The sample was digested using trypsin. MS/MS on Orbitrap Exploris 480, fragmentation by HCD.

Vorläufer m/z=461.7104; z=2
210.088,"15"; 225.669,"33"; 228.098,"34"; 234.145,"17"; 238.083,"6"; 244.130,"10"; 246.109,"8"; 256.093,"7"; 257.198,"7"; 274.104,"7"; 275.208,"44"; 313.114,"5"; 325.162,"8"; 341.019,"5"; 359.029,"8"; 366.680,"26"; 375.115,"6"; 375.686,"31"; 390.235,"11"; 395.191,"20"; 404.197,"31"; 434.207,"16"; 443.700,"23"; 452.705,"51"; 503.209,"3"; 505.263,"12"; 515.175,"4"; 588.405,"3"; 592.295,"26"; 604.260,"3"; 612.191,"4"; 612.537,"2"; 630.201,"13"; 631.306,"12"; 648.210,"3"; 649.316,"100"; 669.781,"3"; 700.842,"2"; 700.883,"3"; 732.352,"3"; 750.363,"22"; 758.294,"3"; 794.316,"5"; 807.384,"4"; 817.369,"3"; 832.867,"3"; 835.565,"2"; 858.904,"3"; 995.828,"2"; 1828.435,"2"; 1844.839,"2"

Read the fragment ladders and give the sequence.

Given a precursor m/z of 461.7104 and a charge of 2+, the neutral mass equals 921.406 Da.

y-ion ladder, read starting at the C-terminus, from H2O plus a proton (19.018):
y2 275.208: +256.190 = maybe K + K
y3 390.235: +115.027 = D
y4 505.263: +115.028 = D
y5 592.295: +87.032 = S
y6 649.316: +57.021 = G
y7 750.363: +101.047 = T
y8 807.384: +57.021 = G
Subtracting the last y ion from MH+: 115.03 = D

In the b series, reading runs from the N-terminus and begins at a proton (1.007):
b(n) 274.104: +273.097 = a gap that may be C(+57.02) + L/I, or S + W (this step gives no order)
b(n) 648.210: +374.106 = a gap (residues unknown)
The last b ion falls 256.19 short of MH+ minus water, which corresponds to maybe K + K

So far the sequence reads DGTGSDD{256.190}, with masses in place of the unread parts.

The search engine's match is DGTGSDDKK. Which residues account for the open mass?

256.190 Da is KK, whose residues add up to 256.190.
The whole peptide comes to 921.404 Da, against 921.406 measured.

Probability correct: 0.99
What each peak is: 244.130 -> y4-18^2; 246.109 -> a3; 256.093 -> b3-18; 257.198 -> y2-18; 274.104 -> b3; 275.208 -> y2; 313.114 -> b4-18; 325.162 -> y6^2; 366.680 -> y7-18^2; 375.115 -> GSDD internal; 375.686 -> y7^2; 390.235 -> y3; 395.191 -> y8-18^2; 404.197 -> y8^2; 452.705 -> p-18^2; 505.263 -> y4; 515.175 -> b6-18; 592.295 -> y5; 630.201 -> b7-18; 631.306 -> y6-18; 648.210 -> b7; 649.316 -> y6; 732.352 -> y7-18; 750.363 -> y7; 758.294 -> b8-18; 807.384 -> y8